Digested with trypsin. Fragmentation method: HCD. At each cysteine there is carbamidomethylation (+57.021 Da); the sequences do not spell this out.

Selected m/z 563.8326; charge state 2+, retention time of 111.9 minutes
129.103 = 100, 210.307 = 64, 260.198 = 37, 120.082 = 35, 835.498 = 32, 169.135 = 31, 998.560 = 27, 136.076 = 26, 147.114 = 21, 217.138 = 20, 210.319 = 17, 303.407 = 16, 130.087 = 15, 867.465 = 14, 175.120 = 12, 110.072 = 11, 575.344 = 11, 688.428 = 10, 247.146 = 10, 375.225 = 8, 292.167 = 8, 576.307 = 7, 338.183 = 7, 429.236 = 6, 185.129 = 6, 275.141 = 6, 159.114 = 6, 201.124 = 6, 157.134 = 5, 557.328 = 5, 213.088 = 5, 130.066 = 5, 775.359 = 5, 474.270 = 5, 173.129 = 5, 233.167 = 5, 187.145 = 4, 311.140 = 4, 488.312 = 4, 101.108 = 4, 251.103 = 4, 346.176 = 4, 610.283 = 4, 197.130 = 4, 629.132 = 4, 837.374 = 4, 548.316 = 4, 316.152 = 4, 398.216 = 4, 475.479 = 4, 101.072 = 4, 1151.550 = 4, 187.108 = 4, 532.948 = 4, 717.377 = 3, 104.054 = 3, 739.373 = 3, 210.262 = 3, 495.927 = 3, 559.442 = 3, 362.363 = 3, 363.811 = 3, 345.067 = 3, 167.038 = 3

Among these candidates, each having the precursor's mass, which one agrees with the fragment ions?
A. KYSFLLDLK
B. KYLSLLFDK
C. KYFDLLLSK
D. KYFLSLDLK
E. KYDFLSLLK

Option D.

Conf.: 99%
Peaks accounted for:
  147.114 y1
  260.198 y2
  375.225 y3
  488.312 y4
  575.344 y5
  688.428 y6
  835.498 y7
  998.560 y8
  292.167 b2
  867.465 b7
  129.103 y1-H2O
  130.087 y1-NH3
  557.328 y5-H2O
  275.141 b2-NH3
  101.108 a1
  316.152 int(SLD)
  429.236 int(LSLD)
  120.082 imm. F
  136.076 imm. Y